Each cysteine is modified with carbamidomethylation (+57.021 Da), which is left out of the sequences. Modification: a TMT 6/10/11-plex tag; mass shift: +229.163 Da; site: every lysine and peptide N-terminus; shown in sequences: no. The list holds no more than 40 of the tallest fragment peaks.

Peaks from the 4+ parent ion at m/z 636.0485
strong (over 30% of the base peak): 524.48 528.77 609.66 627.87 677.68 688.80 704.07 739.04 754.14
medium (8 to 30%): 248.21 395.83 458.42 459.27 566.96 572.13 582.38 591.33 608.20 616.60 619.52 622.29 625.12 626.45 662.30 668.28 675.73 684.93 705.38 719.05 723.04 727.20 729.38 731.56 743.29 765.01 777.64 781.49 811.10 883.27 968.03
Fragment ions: nothing assigned
Top candidate: no peptide assigned
Observed mass: 2540.165 Da

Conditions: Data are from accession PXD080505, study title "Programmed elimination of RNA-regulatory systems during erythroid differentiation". Species in the dataset: Homo sapiens and Mus musculus. The proteins had been digested by trypsin. The fragmentation method was CID. Fragment masses are of low resolution, good to about 0.5 m/z.